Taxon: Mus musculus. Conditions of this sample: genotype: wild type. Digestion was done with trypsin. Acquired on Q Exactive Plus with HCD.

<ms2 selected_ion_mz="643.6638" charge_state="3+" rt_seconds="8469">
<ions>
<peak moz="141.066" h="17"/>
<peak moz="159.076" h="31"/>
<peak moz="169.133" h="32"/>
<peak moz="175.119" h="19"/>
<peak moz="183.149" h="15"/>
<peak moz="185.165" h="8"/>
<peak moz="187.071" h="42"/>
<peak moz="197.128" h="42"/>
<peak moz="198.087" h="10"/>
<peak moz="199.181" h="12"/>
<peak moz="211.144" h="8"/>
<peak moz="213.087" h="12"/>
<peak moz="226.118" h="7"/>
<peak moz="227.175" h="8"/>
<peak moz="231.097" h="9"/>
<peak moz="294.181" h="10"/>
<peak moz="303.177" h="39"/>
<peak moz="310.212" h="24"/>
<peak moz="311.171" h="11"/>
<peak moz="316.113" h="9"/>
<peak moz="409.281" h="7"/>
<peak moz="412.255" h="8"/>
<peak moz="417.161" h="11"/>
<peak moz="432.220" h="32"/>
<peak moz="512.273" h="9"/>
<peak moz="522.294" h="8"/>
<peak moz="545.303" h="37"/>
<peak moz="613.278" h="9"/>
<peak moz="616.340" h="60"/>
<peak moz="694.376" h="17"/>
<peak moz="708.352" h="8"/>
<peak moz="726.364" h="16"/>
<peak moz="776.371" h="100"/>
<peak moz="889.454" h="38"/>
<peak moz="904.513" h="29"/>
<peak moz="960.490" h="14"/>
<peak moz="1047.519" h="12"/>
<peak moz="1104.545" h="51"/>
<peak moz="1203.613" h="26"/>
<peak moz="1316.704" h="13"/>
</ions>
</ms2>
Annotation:
175.12	y1+ +R
303.18	y2+ +Q
432.22	y3+ +E
545.30	y4+ +L
616.34	y5+ +A
776.37	y6+ +C[Carbamidomethyl]
889.45	y7+ +L
960.49	y8+ +A
1047.52	y9+ +S
1104.55	y10+ +G
1203.61	y11+ +V
1316.70	y12+ +I
187.07	b2+ +GE
316.11	b3+ +E
417.16	b4+ +T
613.28	b6+ +PV
726.36	b7+ +I
708.35	b7-H2O+
159.08	a2+
169.13	int. PV-CO
197.13	int. PV
213.09	int. ET-H2O
231.10	int. ET
310.21	int. PVI
409.28	int. PVIV
First choice: GEETPVIVGSALC[Carbamidomethyl]ALEQR
Estimated confidence: firm, 99%
Alternatives: none in contention
Monoisotopic mass: 1927.9673 Da
Matched intensity: 80%
Cleavages seen: 15 of 17
Protein's organism: Mus musculus
Neutral mass: 1927.970 Da
Order not shown by the fragments: G1-E2, P5-V6